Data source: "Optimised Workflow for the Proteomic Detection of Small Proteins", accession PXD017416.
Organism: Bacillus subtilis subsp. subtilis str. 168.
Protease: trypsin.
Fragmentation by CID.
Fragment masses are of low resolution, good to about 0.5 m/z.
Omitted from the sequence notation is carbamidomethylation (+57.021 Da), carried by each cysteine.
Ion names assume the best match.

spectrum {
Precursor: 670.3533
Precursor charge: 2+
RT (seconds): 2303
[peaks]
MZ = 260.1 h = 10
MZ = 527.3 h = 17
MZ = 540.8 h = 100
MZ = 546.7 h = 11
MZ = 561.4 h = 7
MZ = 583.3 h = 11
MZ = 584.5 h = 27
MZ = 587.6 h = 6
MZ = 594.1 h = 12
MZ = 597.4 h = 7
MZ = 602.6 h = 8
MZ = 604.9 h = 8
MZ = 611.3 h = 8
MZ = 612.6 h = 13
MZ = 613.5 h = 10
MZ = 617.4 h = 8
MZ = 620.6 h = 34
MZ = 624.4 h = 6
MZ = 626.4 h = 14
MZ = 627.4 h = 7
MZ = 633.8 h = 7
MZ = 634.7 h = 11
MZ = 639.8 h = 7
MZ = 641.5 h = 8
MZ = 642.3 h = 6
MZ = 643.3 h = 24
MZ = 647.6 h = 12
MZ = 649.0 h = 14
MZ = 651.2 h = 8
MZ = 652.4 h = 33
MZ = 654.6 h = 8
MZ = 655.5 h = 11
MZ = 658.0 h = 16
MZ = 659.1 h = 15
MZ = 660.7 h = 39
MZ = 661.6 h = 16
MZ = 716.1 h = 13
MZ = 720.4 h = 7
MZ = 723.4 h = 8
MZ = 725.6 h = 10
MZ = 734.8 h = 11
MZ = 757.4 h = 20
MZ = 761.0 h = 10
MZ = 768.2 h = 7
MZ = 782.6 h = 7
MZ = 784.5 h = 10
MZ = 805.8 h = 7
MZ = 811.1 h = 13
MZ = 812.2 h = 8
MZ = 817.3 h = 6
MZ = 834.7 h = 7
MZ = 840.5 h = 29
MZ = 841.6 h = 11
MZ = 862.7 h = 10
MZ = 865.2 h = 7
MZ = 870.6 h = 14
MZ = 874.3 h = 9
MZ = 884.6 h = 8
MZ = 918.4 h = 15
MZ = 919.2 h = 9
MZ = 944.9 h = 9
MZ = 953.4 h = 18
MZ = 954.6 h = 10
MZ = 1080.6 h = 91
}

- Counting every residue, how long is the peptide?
  It contains 10 residues.

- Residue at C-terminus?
  The residue is lysine (K).

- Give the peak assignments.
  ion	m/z
y4	620.6
y5	757.4
y6	870.6
y8	1080.6
y8++	540.8
b2	260.1
b5	583.3
b6	720.4

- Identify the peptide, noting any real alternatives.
  VCPLIHWTWK [almost certain]

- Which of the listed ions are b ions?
  b2, b5 and b6.

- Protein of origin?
  Adenosine 5'-phosphosulfate reductase 1 (cysH, P94498), residues 168 to 177.